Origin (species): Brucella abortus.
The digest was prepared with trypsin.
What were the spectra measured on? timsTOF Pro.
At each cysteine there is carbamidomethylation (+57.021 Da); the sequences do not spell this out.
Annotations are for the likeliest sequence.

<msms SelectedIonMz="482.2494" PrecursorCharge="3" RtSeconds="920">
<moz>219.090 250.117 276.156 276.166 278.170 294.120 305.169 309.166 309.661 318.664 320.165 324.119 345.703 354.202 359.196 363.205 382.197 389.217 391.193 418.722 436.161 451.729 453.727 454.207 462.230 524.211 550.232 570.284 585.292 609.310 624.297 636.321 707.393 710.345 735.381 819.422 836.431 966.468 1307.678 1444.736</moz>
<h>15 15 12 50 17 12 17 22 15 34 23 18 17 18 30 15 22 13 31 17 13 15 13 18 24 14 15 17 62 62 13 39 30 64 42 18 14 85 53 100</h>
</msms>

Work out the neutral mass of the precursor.
From (m/z − 1.00728) × 3 we get 1443.726 Da.

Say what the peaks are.
276.166: y2
391.193: y3
462.230: y4
710.345: y6
1307.678: y12
636.321: b6
318.664: b6²⁺
836.431: b8
418.722: b8²⁺
585.292: b11²⁺
309.661: b6-H2O²⁺
359.196: b7-H2O²⁺
1444.736: precursor

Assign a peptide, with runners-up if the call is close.
#1 HGRPTSVTFADTR (99%)

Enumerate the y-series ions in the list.
y2, y3, y4, y6 and y12.

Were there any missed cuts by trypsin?
None were missed.

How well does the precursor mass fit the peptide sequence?
Calculated m/z 482.2479 implies an error of +3.1 ppm.